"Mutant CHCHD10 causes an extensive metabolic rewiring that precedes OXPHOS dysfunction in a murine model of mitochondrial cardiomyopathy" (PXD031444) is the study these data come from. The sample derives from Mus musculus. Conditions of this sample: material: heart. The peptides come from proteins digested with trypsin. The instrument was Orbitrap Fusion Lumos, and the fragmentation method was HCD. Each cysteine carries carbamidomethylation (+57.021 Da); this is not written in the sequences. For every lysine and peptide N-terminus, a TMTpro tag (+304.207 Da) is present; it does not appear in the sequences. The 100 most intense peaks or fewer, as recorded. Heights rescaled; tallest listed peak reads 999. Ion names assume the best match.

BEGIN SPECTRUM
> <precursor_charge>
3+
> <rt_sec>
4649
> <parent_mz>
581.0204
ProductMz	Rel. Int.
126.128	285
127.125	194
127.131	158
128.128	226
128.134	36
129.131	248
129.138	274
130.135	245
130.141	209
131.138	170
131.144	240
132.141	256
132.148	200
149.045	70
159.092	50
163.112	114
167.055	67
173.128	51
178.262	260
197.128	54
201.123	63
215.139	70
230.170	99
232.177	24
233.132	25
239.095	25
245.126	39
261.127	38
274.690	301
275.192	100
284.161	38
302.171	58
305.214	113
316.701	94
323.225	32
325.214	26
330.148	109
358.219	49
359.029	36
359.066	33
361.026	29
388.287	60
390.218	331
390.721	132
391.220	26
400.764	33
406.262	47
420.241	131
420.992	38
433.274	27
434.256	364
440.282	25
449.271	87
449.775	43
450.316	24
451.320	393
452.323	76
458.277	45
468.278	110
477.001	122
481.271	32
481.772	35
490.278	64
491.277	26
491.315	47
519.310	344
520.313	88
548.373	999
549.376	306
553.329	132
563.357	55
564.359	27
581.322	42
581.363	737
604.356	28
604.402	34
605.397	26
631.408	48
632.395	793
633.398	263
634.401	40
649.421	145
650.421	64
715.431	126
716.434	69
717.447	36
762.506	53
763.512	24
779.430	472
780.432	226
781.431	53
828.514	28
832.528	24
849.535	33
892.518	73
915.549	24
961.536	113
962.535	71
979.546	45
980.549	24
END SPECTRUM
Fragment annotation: 548.373 y2; 632.395 b3; 779.430 b4; 451.320 y1; 519.310 b2; 549.376 y2+i; 274.690 y2²⁺; 126.128 tag reporter; 129.138 tag reporter; 633.398 b3+i; 132.141 tag reporter; 129.131 tag reporter; 130.135 tag reporter; 131.144 tag reporter; 780.432 b4+i; 128.128 tag reporter; 130.141 tag reporter; 132.148 tag reporter; 127.125 tag reporter; 131.138 tag reporter; 127.131 tag reporter; 649.421 y3; 420.241 b1; 715.431 b4-CH4SO; 305.214 whole tag; 961.536 b6-H2O; 275.192 y2²⁺+i; 316.701 y3-NH3²⁺; 520.313 b2+i; 452.323 y1+i; 892.518 b5; 962.535 b6-H2O+i; 215.139 int LT; 716.434 b4-CH4SO+i; 650.421 y3+i; 201.123 int IS; 302.171 int SLT; 197.128 int LT-H2O; 762.506 y4; 781.431 b4+2i; 173.128 int IS-CO; 631.408 y3-H2O; 491.315 a2; 979.546 b6; 634.401 b3+2i; 261.127 int LM(ox); 284.161 int SLT-H2O; 128.134 tag reporter; 604.402 a3; 849.535 y5; 828.514 b5-CH4SO; 325.214 y3²⁺; 233.132 int LM(ox)-CO; 915.549 b6-CH4SO; 980.549 b6+i; 763.512 y4+i
What it could be:
1. DVLM(ox)ISLTPK	0.99
PTMs: oxidation on M4; Chemical formula: C66[13C]14H139N13[15N]4O22S; Error: +2.4 ppm; Matched intensity: 70%; Bond coverage: 9 of 9; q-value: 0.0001; Order not fixed by the main ion series: none